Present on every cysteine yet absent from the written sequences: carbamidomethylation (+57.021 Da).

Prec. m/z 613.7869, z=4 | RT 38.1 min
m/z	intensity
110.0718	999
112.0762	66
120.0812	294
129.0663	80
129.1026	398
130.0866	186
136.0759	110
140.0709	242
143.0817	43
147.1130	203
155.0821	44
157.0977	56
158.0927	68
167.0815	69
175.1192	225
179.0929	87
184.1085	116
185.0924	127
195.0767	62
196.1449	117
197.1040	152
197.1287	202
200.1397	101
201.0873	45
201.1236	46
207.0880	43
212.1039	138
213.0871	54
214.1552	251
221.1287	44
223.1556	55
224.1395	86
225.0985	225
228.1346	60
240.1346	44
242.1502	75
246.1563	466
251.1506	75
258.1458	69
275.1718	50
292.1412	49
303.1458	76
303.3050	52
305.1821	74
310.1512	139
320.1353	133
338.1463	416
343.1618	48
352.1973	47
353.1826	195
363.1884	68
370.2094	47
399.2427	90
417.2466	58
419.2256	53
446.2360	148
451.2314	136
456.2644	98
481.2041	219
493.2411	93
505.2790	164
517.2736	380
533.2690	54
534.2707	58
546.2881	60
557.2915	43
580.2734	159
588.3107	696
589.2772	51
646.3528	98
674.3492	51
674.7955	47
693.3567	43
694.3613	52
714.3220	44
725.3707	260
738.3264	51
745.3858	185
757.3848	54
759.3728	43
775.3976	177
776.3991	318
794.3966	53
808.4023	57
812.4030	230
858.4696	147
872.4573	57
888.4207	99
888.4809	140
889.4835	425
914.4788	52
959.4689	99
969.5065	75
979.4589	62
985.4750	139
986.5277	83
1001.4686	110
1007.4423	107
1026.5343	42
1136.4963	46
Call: QTEGTYRPSSEEQFSHAAAEAR
Chance of being right: 90%
Theoretical neutral mass: 2451.1051 Da | Precursor error: +5.5 ppm | Share of listed intensity explained: 33% | Backbone bonds with an ion: 8 of 21 | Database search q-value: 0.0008 | Protein match: Isoform 2 of Protein crumbs homolog 3 (Crb3, Q8QZT4-2) | Residues: 81-102 | Species: Mus musculus | Precursor neutral mass: 2451.118 Da | Residues the ladder does not order: Q1-Q13, A19-E20
Peaks accounted for: 175.1192 [y1]; 246.1563 [y2]; 446.2360 [y4]; 517.2736 [y5]; 588.3107 [y6]; 725.3707 [y7]; 363.1884 [y7++]; 812.4030 [y8]; 959.4689 [y9]; 158.0927 [y1-NH3]; 794.3966 [y8-H2O]; 212.1039 [b2-H2O]; 213.0871 [b2-NH3]; 738.3264 [b13-H2O++]; 343.1618 [int(AAAE)]; 110.0718 [imm(H)]; 120.0812 [imm(F)]; 136.0759 [imm(Y)]
Probably mixed in: QLQLAQEAAQK, charge 2, m/z 614.34; its peaks: 147.1130 [y1]; 242.1502 [b2]; 275.1718 [y2]; 370.2094 [b3]; 417.2466 [y4]; 546.2881 [y5]; 674.3492 [y6]; 745.3858 [y7]; 858.4696 [y8]; 986.5277 [y9]

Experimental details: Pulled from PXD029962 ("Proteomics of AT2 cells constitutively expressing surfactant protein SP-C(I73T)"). Organism of origin: Mus musculus. Proteomic comparison of isolated lung alveolar type 2 cells from postnatal day 21 mice. Mice carry the surfactant protein C I73T knock-in mutation, with or without AT2-specific Emc3 deletion, and are compared with controls. The aim is to see how Emc3 loss changes the proteome altered by the mutation. Proteins were proteolysed with trypsin. Fragmentation: HCD; instrument: Q Exactive HF.